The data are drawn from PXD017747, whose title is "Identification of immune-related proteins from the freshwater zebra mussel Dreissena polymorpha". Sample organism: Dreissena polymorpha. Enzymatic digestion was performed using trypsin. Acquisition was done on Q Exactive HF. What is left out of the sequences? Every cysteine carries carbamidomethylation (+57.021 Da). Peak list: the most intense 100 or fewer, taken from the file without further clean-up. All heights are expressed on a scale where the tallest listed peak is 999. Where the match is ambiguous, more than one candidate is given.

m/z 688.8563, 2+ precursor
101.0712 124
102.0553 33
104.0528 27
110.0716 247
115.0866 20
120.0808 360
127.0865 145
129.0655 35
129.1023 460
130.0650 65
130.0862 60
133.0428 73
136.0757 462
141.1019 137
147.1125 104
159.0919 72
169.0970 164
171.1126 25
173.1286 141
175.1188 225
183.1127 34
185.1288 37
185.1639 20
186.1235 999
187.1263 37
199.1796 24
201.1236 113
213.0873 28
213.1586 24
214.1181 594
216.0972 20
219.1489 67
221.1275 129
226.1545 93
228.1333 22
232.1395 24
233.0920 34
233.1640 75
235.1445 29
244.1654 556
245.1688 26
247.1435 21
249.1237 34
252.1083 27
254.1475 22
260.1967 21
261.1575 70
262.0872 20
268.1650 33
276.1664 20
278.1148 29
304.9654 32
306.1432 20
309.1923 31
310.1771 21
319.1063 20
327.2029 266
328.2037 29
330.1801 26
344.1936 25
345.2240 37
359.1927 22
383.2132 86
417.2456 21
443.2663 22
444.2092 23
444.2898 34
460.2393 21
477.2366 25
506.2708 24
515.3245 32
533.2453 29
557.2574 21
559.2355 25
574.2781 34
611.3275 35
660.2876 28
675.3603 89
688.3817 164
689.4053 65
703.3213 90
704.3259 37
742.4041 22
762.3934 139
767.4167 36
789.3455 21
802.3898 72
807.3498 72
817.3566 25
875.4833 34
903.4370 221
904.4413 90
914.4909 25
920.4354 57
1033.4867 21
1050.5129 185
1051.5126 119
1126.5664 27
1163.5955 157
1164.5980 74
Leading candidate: NVLFTVENTDPK
Assignment confidence: 99%
Next best: none in contention
Formula: C61H97N15O21 | Monoisotopic mass: 1375.6983 Da | Matched intensity: 61% | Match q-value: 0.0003 | Protein match: Nicotinamide phosphoribosyltransferase (DPMN_130006, A0A9D4H6T9)
Fragment ions:
- 102.0553: Imm-E
- 120.0808: Imm-F
- 129.1023: y1-H2O+
- 130.0862: y1-NH3+
- 147.1125: y1+
- 173.1286: int(TV-CO)
- 183.1127: int(TV-H2O)
- 185.1639: int(VL-CO)
- 186.1235: a2+
- 187.1263: a2+ M+1
- 201.1236: int(TV)
- 213.0873: int(DP)
- 213.1586: int(VL)
- 214.1181: b2+
- 216.0972: int(NT)
- 221.1275: int(FT-CO)
- 226.1545: y2-H2O+
- 233.1640: int(LF-CO)
- 244.1654: y2+
- 245.1688: y2+ M+1
- 249.1237: int(FT)
- 261.1575: int(LF)
- 309.1923: b3-H2O+
- 310.1771: b3-NH3+
- 327.2029: b3+
- 328.2037: b3+ M+1
- 359.1927: y3+
- 444.2092: int(TVEN)
- 460.2393: y4+
- 477.2366: int(FTVE)
- 557.2574: y5-NH3+
- 574.2781: y5+
- 703.3213: y6+
- 704.3259: y6+ M+1
- 802.3898: y7+
- 903.4370: y8+
- 904.4413: y8+ M+1
- 1033.4867: y9-NH3+
- 1050.5129: y9+
- 1051.5126: y9+ M+1
- 1163.5955: y10+
- 1164.5980: y10+ M+1